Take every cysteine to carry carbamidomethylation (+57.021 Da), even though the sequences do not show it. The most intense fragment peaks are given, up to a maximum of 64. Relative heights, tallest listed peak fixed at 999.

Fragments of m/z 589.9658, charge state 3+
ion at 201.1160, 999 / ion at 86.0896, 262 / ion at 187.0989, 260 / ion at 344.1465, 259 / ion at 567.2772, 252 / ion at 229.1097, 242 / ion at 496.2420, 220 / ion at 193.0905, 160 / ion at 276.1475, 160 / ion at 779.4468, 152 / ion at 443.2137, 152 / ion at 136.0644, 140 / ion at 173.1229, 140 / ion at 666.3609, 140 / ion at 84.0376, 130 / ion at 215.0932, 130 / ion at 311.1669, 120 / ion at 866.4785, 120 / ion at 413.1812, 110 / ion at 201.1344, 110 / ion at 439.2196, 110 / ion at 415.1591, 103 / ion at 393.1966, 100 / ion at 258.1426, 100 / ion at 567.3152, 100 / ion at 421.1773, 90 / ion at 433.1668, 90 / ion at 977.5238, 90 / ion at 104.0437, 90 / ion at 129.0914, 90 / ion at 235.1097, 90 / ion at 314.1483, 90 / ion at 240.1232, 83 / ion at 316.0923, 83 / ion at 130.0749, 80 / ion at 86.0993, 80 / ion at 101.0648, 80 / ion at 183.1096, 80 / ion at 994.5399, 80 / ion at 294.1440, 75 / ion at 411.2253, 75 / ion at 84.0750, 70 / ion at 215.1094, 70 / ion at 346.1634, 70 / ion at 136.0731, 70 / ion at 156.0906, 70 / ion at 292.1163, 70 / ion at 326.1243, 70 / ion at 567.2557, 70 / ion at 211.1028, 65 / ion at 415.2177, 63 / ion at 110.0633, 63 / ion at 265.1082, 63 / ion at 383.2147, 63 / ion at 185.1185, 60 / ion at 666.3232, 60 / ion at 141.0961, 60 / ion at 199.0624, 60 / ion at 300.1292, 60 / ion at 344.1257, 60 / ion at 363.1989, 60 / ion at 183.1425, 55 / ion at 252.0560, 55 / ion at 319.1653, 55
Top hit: DIDVMSIQSLVAGYEK, good, 90%
Calculated mass: 1766.8761 Da | Error: -0.3 ppm | Matched intensity: 20% | Backbone bonds with an ion: 7 of 15 | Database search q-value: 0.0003 | From protein: SPbeta prophage-derived glycosyltransferase SunS (sunS, O31986) | Position in protein: 35-50 | Species: Bacillus subtilis
Marked peaks: 439.2196 y3 +YEK, 496.2420 y4 +G, 567.2772 y5 +A, 866.4785 y8 +SLV, 994.5399 y9 +Q, 344.1465 b3 +DID, 443.2137 b4 +V, 258.1426 y2-H2O, 415.2177 a4, 86.0993 imm. L/I, 136.0731 imm. Y

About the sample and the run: The sample analysed here came from Bacillus subtilis. Experimental condition: extract: phosphopeptide enrichment. Enzymatic digestion was performed using trypsin. Spectrometer: TripleTOF 5600.